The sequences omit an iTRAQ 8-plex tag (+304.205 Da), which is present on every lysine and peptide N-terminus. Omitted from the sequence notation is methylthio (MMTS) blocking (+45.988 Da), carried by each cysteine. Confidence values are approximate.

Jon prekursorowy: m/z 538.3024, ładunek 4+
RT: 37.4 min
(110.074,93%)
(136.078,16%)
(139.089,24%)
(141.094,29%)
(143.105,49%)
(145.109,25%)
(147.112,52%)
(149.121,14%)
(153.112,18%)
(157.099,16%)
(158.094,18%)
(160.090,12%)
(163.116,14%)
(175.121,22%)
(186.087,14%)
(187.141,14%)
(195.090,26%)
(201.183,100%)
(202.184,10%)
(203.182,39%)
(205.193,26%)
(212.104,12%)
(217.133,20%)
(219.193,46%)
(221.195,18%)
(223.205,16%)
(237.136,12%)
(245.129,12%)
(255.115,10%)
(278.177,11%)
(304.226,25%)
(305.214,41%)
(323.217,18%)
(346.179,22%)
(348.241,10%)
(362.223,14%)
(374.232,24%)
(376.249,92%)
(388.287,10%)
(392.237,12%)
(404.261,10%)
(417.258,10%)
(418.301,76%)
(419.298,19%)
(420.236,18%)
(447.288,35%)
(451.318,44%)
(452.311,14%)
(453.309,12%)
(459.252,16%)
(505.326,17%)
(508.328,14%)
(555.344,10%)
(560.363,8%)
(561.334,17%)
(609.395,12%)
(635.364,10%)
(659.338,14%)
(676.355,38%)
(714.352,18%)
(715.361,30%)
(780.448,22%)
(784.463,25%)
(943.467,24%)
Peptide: AANDPFTIVHGNTGK [0.99]
Modifications: only the fixed ones; Chemical formula: C81[13C]14H152N26[15N]2O28; Calculated monoisotopic mass: 2149.1741 Da; Precursor mass error: +3.0 ppm; Backbone bonds with an ion: 9 of 14; Order not shown by the fragments: P5-V9, T13-G14
Annotated peaks: 451.32 (y1) | 609.40 (y3) | 362.22 (y4^2+) | 780.45 (y5) | 459.25 (y6^2+) | 376.25 (b1) | 447.29 (b2) | 561.33 (b3) | 676.36 (b4) | 659.34 (b4-17) | 419.30 (a2) | 110.07 (imm. H) | 305.21 (intact tag)

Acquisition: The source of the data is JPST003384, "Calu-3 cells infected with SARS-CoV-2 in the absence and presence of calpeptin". This one is from Homo sapiens. Sample details: strain: Calu-3; material: cells. Cleaved with trypsin. Spectrometer: TripleTOF 5600.